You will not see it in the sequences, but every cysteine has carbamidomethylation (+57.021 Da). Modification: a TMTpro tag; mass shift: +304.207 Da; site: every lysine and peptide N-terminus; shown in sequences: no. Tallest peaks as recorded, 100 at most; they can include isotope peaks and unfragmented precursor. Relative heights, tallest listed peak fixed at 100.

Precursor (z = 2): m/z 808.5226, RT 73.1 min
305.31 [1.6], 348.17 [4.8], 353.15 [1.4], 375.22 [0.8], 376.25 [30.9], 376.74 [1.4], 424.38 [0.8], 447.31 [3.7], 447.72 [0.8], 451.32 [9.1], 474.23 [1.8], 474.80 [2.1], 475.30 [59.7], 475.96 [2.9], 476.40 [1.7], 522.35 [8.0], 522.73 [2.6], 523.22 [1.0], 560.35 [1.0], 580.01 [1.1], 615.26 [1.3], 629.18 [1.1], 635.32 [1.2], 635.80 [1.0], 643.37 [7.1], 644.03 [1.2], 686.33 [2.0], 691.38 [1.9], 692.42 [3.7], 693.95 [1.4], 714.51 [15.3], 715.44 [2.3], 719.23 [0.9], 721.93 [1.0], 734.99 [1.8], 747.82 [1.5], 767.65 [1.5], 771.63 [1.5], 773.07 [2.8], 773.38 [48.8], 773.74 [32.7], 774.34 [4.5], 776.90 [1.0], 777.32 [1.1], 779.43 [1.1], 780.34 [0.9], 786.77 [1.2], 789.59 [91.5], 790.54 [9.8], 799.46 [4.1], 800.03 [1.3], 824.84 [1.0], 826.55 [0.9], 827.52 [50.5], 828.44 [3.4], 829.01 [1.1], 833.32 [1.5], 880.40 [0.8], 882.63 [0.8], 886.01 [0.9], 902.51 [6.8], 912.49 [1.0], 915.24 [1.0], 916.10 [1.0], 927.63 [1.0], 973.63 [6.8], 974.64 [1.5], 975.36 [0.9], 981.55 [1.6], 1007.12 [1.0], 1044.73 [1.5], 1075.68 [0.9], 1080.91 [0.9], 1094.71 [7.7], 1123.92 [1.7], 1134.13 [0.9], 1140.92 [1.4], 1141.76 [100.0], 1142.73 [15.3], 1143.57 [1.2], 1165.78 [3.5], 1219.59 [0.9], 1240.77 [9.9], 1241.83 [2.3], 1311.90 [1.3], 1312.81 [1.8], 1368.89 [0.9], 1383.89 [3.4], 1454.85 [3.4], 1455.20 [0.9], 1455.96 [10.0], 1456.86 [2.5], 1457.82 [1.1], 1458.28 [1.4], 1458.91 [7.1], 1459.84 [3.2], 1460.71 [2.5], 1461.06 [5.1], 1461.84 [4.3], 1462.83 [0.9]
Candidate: AVPAAIPGIAK
Match probability: 99%
Calculated monoisotopic mass: 1615.0318 Da | Mass error: -0.7 ppm | Share of listed intensity explained: 68% | Backbone bonds with an ion: 8 of 10 | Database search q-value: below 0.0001 | Source protein: FAD-dependent oxidoreductase (KY5_5986c, A0A291QHP9) | Protein positions: 276-286 | Protein's organism: Streptomyces formicae | Observed mass: 1615.031 Da | Residues whose order the peaks leave open: P3-A4, G8-I9
Ions assigned:
* 1141.76 = y9
* 789.59 = y5
* 475.30 = b2
* 827.52 = b6
* 376.25 = b1
* 1142.73 = y9 M+1
* 714.51 = b5
* 1240.77 = y10
* 790.54 = y5 M+1
* 451.32 = y1
* 522.35 = y2
* 1094.71 = b9
* 643.37 = b4
* 973.63 = y7
* 902.51 = y6
* 348.17 = a1
* 447.31 = a2
* 692.42 = y4
* 1165.78 = b10
* 828.44 = b6 M+1
* 1241.83 = y10 M+1
* 715.44 = b5 M+1
* 974.64 = y7 M+1

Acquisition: The biological source of the sample is Streptomyces formicae. Recorded for this sample: material: whole-cell biomass; medium: SFM agar; time: 5 days growth. Enzymatic digestion was performed using trypsin. The measurements used Orbitrap Eclipse as the mass spectrometer and CID for fragmentation. The fragment scans are low resolution (about ±0.5 m/z).